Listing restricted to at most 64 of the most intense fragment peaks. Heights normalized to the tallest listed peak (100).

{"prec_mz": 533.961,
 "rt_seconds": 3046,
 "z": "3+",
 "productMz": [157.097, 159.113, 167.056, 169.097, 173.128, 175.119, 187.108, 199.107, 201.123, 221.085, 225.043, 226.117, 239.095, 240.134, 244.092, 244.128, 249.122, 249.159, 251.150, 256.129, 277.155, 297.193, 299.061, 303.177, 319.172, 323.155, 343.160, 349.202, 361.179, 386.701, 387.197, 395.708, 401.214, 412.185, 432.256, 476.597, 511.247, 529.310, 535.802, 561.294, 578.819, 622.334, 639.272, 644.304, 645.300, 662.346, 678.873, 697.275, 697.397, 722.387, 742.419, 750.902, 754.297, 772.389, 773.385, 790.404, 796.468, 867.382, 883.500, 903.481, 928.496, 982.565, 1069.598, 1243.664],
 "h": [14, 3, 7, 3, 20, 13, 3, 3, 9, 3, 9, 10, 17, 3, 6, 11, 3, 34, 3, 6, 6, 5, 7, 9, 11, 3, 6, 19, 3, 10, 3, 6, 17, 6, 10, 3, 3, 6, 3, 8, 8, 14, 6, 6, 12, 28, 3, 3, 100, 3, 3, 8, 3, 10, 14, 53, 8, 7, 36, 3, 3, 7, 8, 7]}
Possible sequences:
#1 VGSLSSSVSVPAKPER (0.99)
Formula: C68H118N20O24
Cleavages seen: 13 of 15
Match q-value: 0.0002
Measured neutral mass: 1598.861 Da
Matched peaks: b2 = 157.097, internal-SV-CO = 159.113, internal-PA = 169.097, internal-SL-CO = 173.128, y1 = 175.119, internal-SV = 187.108, internal-SL = 201.123, b3-H2O = 226.117, b3 = 244.128, internal-PAK = 297.193, y6++ = 349.202, y3 = 401.214, y4 = 529.310, y11++ = 578.819, y12++ = 622.334, y13++ = 678.873, y6 = 697.397, y14++ = 722.387, y15++ = 750.902, y7 = 796.468, y8 = 883.500, b10 = 903.481, y9 = 982.565, y10 = 1069.598, y12 = 1243.664

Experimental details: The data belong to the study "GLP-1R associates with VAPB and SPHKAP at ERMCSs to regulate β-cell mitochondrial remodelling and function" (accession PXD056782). Source species: Rattus norvegicus. The proteins were cleaved with trypsin. Fragmentation: HCD; instrument: Q Exactive.